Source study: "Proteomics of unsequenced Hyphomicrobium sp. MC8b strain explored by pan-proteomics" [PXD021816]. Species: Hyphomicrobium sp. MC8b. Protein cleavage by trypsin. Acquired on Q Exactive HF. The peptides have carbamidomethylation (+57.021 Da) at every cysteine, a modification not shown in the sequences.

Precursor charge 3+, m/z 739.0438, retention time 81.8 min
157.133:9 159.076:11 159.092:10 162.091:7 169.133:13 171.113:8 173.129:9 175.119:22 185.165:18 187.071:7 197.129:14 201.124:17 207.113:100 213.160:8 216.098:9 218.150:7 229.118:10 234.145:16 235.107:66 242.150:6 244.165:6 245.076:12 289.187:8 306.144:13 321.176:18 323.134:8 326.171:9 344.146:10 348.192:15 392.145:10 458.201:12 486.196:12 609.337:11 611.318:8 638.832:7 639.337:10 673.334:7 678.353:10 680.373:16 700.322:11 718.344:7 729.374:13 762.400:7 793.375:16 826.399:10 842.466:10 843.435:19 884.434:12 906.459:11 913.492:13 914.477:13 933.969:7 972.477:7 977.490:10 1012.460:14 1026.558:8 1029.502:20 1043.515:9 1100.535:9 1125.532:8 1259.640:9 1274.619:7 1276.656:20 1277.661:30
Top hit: TGFFMGGKDAILALDM[Oxidation]IEAAK
How sure: very high
Close rivals: none
PTMs: oxidation on M16; Chemical formula: C99H159N23O30S2; Precursor error: +1.4 ppm; Explained intensity: 19%; Bond coverage: 10 of 20; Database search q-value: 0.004; Measured neutral mass: 2214.110 Da
Peak labels:
157.133 9 unknown
159.076 11 b(2)+
159.092 10 unknown
162.091 7 unknown
169.133 13 unknown
171.113 8 unknown
173.129 9 unknown
175.119 22 unknown
185.165 18 unknown
187.071 7 unknown
197.129 14 unknown
201.124 17 y(2)-NH3+
207.113 100 unknown
213.160 8 unknown
216.098 9 unknown
218.150 7 y(2)+
229.118 10 unknown
234.145 16 unknown
235.107 66 unknown
242.150 6 unknown
244.165 6 unknown
245.076 12 unknown
289.187 8 y(3)+
306.144 13 b(3)+
321.176 18 unknown
323.134 8 unknown
326.171 9 unknown
344.146 10 unknown
348.192 15 unknown
392.145 10 unknown
458.201 12 unknown
486.196 12 unknown
609.337 11 unknown
611.318 8 unknown
638.832 7 unknown
639.337 10 unknown
673.334 7 unknown
678.353 10 y(6)+
680.373 16 unknown
700.322 11 unknown
718.344 7 unknown
729.374 13 y(7)-CH4SO+
762.400 7 unknown
793.375 16 y(7)+
826.399 10 unknown
842.466 10 y(8)-CH4SO+
843.435 19 unknown
884.434 12 unknown
906.459 11 y(8)+
913.492 13 y(9)-CH4SO+
914.477 13 unknown
933.969 7 unknown
972.477 7 unknown
977.490 10 y(9)+
1012.460 14 b(10)+
1026.558 8 unknown
1029.502 20 unknown
1043.515 9 unknown
1100.535 9 unknown
1125.532 8 b(11)+
1259.640 9 unknown
1274.619 7 unknown
1276.656 20 unknown
1277.661 30 unknown
Probably mixed in: EPGGYITPVEAAGEFSTFVSR [z=3] - y(1)+ = 175.12, y(5)+ = 609.34, b(7)+ = 718.34, y(7)+ = 843.44, y(8)+ = 972.48, y(9)+ = 1029.50, y(10)+ = 1100.54